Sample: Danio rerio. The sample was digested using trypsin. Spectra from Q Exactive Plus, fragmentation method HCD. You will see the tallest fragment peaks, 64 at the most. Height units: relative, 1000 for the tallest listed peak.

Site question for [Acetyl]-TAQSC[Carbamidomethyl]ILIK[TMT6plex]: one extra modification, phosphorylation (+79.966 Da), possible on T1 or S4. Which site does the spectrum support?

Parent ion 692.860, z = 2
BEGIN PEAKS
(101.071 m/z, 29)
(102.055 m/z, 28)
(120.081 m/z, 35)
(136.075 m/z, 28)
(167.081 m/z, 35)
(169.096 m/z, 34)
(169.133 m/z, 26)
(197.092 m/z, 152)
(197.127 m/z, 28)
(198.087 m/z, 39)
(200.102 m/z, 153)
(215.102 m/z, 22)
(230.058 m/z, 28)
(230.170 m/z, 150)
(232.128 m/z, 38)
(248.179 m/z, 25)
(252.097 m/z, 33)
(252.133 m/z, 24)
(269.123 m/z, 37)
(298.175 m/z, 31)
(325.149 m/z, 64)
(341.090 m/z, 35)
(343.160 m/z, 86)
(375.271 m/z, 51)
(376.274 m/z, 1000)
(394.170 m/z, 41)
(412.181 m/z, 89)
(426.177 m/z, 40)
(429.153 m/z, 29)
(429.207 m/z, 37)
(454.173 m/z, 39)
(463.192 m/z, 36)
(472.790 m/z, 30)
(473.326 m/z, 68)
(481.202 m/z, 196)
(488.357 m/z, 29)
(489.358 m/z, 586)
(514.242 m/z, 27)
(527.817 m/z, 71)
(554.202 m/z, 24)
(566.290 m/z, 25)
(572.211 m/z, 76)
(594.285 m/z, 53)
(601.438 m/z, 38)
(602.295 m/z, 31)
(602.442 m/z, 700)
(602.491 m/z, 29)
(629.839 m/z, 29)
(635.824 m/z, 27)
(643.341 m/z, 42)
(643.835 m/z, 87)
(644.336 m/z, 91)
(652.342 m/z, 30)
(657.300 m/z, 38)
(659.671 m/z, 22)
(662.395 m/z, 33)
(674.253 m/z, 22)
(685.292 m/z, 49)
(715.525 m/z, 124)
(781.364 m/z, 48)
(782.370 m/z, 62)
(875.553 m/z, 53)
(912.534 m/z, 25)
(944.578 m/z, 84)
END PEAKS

The residue carrying it is S4: [Acetyl]-TAQS[Phospho]C[Carbamidomethyl]ILIK[TMT6plex]. S4 fits b2 at 215.102 and b3 at 343.160; the alternative, T1, fails to.

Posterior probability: 0.99
Peak labels:
| m/z | ion |
|---|---|
| 376.274 | y1 |
| 489.358 | y2 |
| 602.442 | y3 |
| 715.525 | y4 |
| 875.553 | y5 |
| 215.102 | b2 |
| 343.160 | b3 |
| 944.578 | y6-98 |
| 472.790 | y6-98^2 |
| 197.092 | b2-18 |
| 325.149 | b3-18 |
| 412.181 | b4-98 |
| 572.211 | b5-98 |
| 685.292 | b6-98 |
| 200.102 | internal AQ |
| 554.202 | internal S[Phospho]C[Carbamidomethyl]IL |
| 101.071 | immonium Q |
| 230.170 | tag ion |